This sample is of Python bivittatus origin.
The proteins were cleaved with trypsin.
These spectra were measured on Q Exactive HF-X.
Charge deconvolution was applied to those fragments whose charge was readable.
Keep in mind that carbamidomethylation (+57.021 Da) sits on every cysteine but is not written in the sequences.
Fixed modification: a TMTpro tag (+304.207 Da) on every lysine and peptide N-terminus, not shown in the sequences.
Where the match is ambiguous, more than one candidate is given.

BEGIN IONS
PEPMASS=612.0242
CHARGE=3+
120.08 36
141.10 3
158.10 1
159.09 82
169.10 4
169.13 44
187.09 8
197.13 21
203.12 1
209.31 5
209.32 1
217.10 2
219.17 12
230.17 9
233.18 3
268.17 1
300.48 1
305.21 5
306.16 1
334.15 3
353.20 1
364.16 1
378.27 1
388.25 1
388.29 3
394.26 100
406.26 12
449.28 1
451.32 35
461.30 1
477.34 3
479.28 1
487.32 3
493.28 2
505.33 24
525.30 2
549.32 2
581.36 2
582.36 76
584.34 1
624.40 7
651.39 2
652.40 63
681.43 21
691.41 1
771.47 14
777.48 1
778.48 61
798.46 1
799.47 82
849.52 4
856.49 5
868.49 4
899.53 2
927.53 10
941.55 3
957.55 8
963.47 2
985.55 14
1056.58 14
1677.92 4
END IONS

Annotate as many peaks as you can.
451.32 is y1; 582.36 is y2; 681.43 is y3; 778.48 is y4; 849.52 is y5; 406.26 is b1; 505.33 is b2; 652.40 is b3; 799.47 is b4; 985.55 is b5; 1056.58 is b6; 487.32 is b2-H2O; 378.27 is a1; 477.34 is a2; 624.40 is a3; 771.47 is a4; 957.55 is a5; 141.10 is int. AP-CO; 169.10 is int. AP; 169.13 is int. PV-CO; 197.13 is int. PV; 268.17 is int. APV; 306.16 is int. FW-CO; 334.15 is int. FW; 120.08 is imm. F; 159.09 is imm. W; 305.21 is cleaved tag

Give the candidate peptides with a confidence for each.
TVFFWAPVMK
Chance of being right: 99%